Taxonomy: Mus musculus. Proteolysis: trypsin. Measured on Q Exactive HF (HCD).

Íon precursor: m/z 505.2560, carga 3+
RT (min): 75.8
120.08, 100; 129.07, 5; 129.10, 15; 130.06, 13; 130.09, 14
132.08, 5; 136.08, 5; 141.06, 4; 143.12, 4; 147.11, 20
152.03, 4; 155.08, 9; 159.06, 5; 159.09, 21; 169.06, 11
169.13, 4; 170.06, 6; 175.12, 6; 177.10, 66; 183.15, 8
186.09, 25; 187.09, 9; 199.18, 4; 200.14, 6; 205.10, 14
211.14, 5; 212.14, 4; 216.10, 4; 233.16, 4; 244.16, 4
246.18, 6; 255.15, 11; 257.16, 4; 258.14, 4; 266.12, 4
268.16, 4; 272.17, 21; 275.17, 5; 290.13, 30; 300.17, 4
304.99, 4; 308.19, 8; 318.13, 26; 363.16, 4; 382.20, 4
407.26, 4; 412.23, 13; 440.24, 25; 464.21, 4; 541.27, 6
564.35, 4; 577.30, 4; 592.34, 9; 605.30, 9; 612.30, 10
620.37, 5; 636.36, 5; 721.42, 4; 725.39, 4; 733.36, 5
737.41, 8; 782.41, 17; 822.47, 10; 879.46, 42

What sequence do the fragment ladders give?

The precursor's neutral mass is 1512.746 Da, given m/z 505.2560 and charge 3+.

Beginning at water plus a proton (19.018), read the y ions from the C-terminus:
y1 147.11: +128.09 = K
y2 275.17: +128.06 = Q
y3 412.23: +137.06 = H
y4 541.27: +129.04 = E
y5 612.30: +71.03 = A
y6 725.39: +113.09 = L/I
y7 782.41: +57.02 = G
y8 879.46: +97.05 = P
From: last y ion; to: whole peptide (MH+); difference: 634.29 = an unassigned stretch

From these steps alone: <gap 634.29>PGLAEHQK. Mass does not tell L from I, so L stands for either.

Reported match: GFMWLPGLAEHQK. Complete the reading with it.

634.29 Da is GFMWL, whose residues add up to 634.294.
Calculated mass 1512.755 Da; observed 1512.746 Da.

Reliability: 99%
Fragment assignments: 147.11 (y_1) | 275.17 (y_2) | 412.23 (y_3) | 541.27 (y_4) | 612.30 (y_5) | 725.39 (y_6) | 782.41 (y_7) | 879.46 (y_8) | 440.24 (y_8 2+) | 205.10 (b_2) | 129.10 (y_1-H2O) | 130.09 (y_1-NH3) | 257.16 (y_2-H2O) | 258.14 (y_2-NH3) | 187.09 (b_2-H2O) | 318.13 (b_3-H2O) | 177.10 (a_2) | 155.08 (int PG) | 183.15 (int LP-CO) | 211.14 (int LP) | 266.12 (int HQ) | 268.16 (int LPG) | 272.17 (int WL-CO) | 300.17 (int WL) | 605.30 (int PGLAEH) | 120.08 (imm(F)) | 159.09 (imm(W))
Probable co-eluting peptide: GQVPPLVTTNFLVK, 3+, precursor 504.96. Ions: 186.09 (b_2) | 246.18 (y_2) | 382.20 (b_4) | 592.34 (b_6) | 620.37 (y_5) | 721.42 (y_6) | 822.47 (y_7)